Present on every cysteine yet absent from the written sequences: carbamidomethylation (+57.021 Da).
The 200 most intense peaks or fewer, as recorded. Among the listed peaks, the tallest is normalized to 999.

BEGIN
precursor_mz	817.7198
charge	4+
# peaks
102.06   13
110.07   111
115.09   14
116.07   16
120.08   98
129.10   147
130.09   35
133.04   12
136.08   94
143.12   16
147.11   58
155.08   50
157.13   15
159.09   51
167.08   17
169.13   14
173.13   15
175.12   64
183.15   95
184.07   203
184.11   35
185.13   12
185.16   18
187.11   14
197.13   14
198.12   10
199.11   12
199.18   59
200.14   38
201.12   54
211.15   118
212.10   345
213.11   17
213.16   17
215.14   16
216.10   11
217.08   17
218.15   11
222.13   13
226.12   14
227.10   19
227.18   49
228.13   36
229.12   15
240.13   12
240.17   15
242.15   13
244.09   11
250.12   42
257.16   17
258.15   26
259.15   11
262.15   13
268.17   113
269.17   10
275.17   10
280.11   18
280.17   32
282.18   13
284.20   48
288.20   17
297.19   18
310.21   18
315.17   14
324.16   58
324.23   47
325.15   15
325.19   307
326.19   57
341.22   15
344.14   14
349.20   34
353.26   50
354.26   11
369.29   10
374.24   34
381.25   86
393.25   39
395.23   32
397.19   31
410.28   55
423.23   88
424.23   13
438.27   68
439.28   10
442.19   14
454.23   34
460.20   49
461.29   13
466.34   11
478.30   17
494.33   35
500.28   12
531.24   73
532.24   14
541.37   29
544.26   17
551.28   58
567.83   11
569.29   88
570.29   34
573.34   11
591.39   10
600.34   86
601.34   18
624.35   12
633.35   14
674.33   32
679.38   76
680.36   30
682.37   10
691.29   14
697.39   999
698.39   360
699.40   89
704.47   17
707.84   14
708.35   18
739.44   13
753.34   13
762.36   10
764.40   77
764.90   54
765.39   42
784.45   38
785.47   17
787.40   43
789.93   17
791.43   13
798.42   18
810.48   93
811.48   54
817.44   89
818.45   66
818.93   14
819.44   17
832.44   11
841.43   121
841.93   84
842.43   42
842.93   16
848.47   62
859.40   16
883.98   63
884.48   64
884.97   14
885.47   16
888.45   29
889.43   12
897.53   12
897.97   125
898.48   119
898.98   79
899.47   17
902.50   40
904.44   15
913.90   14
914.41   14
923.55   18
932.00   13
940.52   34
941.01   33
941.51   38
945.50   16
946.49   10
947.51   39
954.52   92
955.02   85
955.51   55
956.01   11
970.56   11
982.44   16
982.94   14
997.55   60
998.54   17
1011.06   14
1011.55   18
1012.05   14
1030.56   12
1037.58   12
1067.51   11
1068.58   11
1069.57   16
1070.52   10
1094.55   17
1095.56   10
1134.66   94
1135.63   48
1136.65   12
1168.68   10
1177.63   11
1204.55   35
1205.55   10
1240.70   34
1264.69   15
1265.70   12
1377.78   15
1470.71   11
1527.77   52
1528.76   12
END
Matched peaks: 147.11: y1 +K | 275.17: y2 +Q | 374.24: y3 +V | 600.34: y5 +PE | 697.39: y6 +P | 349.20: y6^2+ | 810.48: y7 +I | 923.55: y8 +L | 1134.66: y10 +PN | 567.83: y10^2+ | 217.08: b2 +TD | 460.20: b4 +KD | 531.24: b5 +A | 904.44: b8 +PIY | 1067.51: b9 +Y | 1204.55: b10 +H | 707.84: b12^2+ +PL | 1527.77: b13 +L | 764.40: b13^2+ | 841.43: b15^2+ +PG | 897.97: b16^2+ +L | 954.52: b17^2+ +L | 1011.06: b18^2+ +I | 129.10: y1-H2O | 130.09: y1-NH3 | 257.16: y2-H2O | 258.15: y2-NH3 | 679.38: y6-H2O | 680.36: y6-NH3 | 785.47: y14-NH3^2+ | 442.19: b4-H2O | 832.44: b15-H2O^2+ | 945.50: b17-H2O^2+ | 268.17: internal LPG | 282.18: internal API | 284.20: internal GLL | 315.17: internal KDA | 324.16: internal PPE | 324.23: internal PLL | 325.19: internal LPN | 341.22: internal NLI | 381.25: internal LLPG | 423.23: internal PPEV | 438.27: internal ILPN | 454.23: internal PEVQ | 461.29: internal HPLL | 478.30: internal PLLPG | 494.33: internal PGLLI | 551.28: internal PPEVQ | 674.33: internal PIYYH | 102.06: imm(E) | 110.07: imm(H) | 136.08: imm(Y) | 269.17: internal LPG iso1 | 326.19: internal LPN iso1 | 424.23: internal PPEV iso1 | 439.28: internal ILPN iso1 | 698.39: y6 iso1 | 699.40: y6 iso2 | 764.90: b13^2+ iso1 | 811.48: y7 iso1 | 841.93: b15^2+ iso1 | 842.43: b15^2+ iso2 | 842.93: b15^2+ iso3 | 898.48: b16^2+ iso1 | 898.98: b16^2+ iso2 | 955.02: b17^2+ iso1 | 955.51: b17^2+ iso2 | 956.01: b17^2+ iso3 | 1205.55: b10 iso1 | 1528.76: b13 iso1
Best match: TDKDAPIYYHPLLPGLLILPNLIPPEVQK
Chance of being right: 99%
Close rivals: nothing close
Mods: none; Error: +5.6 ppm; Intensity explained: 57%; Cleavages seen: 20 of 28; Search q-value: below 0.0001; Source protein: mRNA N(6)-methyladenine demethylase (NCU09779, Q7S5T3); Protein positions: 79-107; Taxon: Neurospora crassa; Order not fixed by the main ion series: T1-D2, K3-D4, P6-Y8, P11-L12, P14-G15, P20-N21, P25-E26

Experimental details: The sample was sourced from Neurospora crassa. Sample conditions: strain: FGSC 2489; genotype: wild type; medium: Vogel's salts, pre-grown on 2% sucrose; treatment: D-galacturonic acid + L-rhamnose; dose: 1 mM each; time: 2 minute. Enzyme used for proteolysis: trypsin. Measurements were performed with Q Exactive as the instrument.